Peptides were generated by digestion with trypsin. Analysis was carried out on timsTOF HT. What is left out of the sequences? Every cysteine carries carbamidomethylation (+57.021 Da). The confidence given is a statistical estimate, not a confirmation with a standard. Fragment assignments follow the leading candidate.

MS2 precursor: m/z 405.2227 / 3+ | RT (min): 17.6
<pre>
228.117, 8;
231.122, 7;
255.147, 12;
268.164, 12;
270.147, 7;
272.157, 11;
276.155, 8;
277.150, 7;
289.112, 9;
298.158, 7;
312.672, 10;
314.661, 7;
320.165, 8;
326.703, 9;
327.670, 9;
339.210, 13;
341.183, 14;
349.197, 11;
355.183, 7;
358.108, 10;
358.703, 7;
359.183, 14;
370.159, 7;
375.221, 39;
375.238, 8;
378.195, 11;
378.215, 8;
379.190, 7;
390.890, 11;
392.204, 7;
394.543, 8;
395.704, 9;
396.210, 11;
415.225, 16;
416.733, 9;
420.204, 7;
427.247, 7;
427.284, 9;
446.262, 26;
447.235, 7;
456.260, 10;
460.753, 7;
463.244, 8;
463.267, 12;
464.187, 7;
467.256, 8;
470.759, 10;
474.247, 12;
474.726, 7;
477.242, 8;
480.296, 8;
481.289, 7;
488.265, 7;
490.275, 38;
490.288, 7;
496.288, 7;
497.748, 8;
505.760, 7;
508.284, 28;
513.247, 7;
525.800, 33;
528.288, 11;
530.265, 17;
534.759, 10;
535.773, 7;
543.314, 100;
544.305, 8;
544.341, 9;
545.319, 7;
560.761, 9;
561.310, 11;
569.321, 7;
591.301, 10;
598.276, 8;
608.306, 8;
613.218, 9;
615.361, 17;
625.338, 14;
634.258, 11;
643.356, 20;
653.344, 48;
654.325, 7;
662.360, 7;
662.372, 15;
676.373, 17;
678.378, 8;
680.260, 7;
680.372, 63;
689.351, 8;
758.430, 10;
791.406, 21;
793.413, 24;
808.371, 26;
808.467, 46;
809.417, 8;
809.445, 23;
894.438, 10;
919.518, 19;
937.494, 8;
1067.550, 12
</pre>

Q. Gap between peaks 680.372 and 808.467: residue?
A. That is a gap of 128.095, so it matches lysine (K) (residue mass 128.095).

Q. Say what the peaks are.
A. 268.16: int. PAV; 272.16: y_5++; 276.16: y_2; 277.15: b_2; 327.67: b_5-NH3++; 375.22: y_3; 378.20: a_3; 446.26: y_4; 460.75: b_8-H2O++; 508.28: int. LEKH; 525.80: y_9++; 543.31: y_5; 653.34: b_5-H2O; 654.33: b_5-NH3; 662.36: y_6-H2O; 680.37: y_6; 808.47: y_7; 937.49: y_8; 1067.55: b_9

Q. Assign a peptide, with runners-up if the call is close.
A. {"YLEKHPAVEK": "99%"}

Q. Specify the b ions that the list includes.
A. b2 and b9.